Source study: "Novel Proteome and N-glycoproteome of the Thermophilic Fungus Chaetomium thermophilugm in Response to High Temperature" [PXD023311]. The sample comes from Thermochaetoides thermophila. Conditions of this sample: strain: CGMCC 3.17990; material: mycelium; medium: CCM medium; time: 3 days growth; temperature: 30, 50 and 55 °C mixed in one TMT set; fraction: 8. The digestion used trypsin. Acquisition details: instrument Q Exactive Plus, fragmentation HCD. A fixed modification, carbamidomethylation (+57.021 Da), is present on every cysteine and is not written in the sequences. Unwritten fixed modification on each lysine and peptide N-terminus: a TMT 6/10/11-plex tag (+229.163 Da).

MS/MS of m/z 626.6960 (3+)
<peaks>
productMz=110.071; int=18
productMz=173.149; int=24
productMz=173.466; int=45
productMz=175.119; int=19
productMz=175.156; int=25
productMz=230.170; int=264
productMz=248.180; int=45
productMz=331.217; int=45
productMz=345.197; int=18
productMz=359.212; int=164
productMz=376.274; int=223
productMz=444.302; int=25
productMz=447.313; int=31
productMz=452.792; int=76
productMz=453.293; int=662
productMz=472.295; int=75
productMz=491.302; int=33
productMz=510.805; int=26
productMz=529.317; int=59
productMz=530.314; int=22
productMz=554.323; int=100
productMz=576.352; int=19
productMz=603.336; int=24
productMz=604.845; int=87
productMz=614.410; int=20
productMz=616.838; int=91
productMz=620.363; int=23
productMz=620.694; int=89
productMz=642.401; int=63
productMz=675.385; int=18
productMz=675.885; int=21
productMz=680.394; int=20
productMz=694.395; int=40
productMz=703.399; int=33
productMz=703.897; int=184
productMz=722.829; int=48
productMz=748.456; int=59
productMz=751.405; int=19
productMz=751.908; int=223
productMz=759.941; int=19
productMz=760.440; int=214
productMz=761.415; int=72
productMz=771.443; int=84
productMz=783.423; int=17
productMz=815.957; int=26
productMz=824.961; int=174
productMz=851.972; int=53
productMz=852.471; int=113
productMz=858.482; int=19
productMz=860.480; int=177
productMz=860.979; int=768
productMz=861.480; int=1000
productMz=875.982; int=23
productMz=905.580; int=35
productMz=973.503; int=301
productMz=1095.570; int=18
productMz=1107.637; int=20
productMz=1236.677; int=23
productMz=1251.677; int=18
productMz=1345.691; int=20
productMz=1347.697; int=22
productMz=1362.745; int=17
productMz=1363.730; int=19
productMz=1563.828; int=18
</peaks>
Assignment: ELGIESDGKDK, probability 0.99
Modified residues: only the fixed ones | Calculated mass: 1877.0714 Da | Precursor error: -2.8 ppm | Matched intensity: 48% | Taxon: Chaetomium thermophilum | Order not shown by the fragments: G8-K9
Identified fragments: [(230.17, "cleaved tag"), (331.22, "a1"), (359.21, "b1"), (376.27, "y1"), (444.30, "a2"), (453.29, "y4(2+)"), (472.30, "b2"), (491.30, "y2"), (510.81, "y5(2+)"), (529.32, "b3"), (530.31, "int(DGK)"), (554.32, "y6(2+)"), (614.41, "a4"), (620.69, "p-18(3+)"), (642.40, "b4"), (675.39, "y8(2+)"), (675.89, "y8(2+) 13C"), (694.40, "b9(2+)"), (703.90, "y9(2+)"), (751.91, "b10(2+)"), (760.44, "y10(2+)"), (771.44, "b5"), (858.48, "b6"), (905.58, "y4"), (973.50, "b7"), (1107.64, "y6"), (1236.68, "y7")]